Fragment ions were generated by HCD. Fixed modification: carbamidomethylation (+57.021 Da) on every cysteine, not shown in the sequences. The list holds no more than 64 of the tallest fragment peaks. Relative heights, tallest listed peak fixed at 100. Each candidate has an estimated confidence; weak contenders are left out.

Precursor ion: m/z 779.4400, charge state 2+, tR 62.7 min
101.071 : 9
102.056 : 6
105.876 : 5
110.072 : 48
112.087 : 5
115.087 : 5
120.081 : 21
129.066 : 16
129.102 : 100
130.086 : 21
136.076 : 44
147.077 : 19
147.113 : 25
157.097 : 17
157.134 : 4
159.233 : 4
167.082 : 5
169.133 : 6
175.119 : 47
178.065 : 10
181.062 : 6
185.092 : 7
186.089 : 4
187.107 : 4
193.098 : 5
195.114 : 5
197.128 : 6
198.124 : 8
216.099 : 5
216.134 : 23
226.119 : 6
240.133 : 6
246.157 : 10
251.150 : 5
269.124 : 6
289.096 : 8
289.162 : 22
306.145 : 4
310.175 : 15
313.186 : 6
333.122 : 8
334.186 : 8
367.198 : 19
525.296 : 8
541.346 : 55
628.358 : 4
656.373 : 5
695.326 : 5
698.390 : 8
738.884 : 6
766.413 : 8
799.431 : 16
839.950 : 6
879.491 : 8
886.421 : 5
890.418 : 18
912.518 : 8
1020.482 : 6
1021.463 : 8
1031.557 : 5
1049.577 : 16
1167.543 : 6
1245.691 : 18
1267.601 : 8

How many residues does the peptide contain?
A total of 14 residues.

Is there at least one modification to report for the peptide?
The answer is no.

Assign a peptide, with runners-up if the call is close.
{"PSKPVHLTAFLGYK": 0.99}

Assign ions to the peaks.
y1-H2O = 129.10; Imm-H = 110.07; Imm-Y = 136.08; y1 = 147.11; y1-NH3 = 130.09; Imm-F = 120.08; y3 = 367.20; y11 = 1245.69; a2 = 157.10; y7 = 799.43; y9 = 1049.58; y2 = 310.18; y9²⁺ = 525.30; int. PVH = 334.19; y6 = 698.39; y8 = 912.52; b2 = 185.09; b3 = 313.19; y9-H2O = 1031.56; b2-H2O = 167.08; b6-H2O = 628.36

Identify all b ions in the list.
b2 and b3.

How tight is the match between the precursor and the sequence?
Error -3.9 ppm vs. calculated m/z 779.4430.

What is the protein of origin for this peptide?
Large ribosomal subunit protein uL3 (RPL3, P39023), residues 37 to 50.